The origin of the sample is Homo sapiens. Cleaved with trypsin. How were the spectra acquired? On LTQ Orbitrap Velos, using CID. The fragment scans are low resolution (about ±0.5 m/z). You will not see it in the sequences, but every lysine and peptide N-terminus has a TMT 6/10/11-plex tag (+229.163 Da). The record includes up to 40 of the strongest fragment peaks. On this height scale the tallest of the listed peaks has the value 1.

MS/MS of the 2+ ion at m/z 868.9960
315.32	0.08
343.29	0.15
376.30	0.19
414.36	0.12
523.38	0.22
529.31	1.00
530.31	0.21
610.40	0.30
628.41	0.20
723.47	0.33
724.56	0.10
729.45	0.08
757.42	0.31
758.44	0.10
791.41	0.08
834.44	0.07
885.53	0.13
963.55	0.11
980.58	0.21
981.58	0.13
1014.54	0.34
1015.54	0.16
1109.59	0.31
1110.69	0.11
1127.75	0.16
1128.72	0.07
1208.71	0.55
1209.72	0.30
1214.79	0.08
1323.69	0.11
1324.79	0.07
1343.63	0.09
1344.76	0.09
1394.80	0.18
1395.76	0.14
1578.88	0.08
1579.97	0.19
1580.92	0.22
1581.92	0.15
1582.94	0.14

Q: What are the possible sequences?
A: LADVEQELSFK
Posterior probability: 99%

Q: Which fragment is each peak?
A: a1 (315.32), b1 (343.29), y1 (376.30), b2 (414.36), y2 (523.38), b3 (529.31), b3 iso1 (530.31), y3 or b4-H2O (610.40), b4 (628.41), y4 (723.47), y4 iso1 (724.56), a5 (729.45), b5 (757.42), b5 iso1 (758.44), y5-H2O (834.44), b6 (885.53), y6-NH3 (963.55), y6 (980.58), y6 iso1 (981.58), b7 (1014.54), b7 iso1 (1015.54), y7 (1109.59), y7 iso1 (1110.69), b8 (1127.75), b8 iso1 (1128.72), y8 (1208.71), y8 iso1 (1209.72), b9 (1214.79), y9 (1323.69), y9 iso1 (1324.79), b10-H2O (1343.63), y10 (1394.80), y10 iso1 (1395.76)

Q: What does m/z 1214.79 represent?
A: m/z 1214.79 is labelled b9, which refers to the first 9 residues (LADVEQELS), charge 1+.

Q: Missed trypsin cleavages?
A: Count: 0.